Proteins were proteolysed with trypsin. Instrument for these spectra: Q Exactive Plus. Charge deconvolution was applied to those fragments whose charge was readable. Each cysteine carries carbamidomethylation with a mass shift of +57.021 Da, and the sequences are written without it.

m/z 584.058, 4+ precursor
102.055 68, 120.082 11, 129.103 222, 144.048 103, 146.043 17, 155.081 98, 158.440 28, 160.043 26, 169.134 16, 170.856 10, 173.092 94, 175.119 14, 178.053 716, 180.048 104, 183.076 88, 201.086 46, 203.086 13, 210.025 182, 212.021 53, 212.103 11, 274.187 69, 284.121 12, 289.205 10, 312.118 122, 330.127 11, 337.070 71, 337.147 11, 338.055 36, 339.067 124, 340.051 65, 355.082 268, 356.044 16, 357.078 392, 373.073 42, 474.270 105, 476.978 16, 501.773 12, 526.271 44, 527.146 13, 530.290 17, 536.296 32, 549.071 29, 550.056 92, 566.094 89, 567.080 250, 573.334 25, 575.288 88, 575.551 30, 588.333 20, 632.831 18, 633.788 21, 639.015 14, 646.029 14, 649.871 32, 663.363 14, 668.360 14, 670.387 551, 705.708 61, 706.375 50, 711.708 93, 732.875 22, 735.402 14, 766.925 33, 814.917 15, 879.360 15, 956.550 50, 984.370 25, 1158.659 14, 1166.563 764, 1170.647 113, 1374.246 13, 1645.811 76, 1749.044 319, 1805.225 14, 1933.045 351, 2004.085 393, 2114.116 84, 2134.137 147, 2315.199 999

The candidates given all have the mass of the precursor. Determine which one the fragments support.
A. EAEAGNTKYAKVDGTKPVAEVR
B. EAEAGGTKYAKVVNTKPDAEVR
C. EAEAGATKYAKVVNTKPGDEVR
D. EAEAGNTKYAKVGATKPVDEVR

Answer: A
The b and y ion matches total 15 for A, 10 for B, 9 for C and 12 for D.

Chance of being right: 0.99
Ion assignments:
y6	670.387
y19	2004.085
y18	1933.045
b3-H2O	312.118
y11	1170.647
y4	474.270
a2	173.092
y20+++	711.708
b2-H2O	183.076
b16-H2O	1645.811
y2	274.187
a1	102.055
y9	956.550
b2	201.086
y14++	766.925
y10++	536.296
y12++	649.871
y5	573.334
y1	175.119
y19++++	501.773
b3	330.127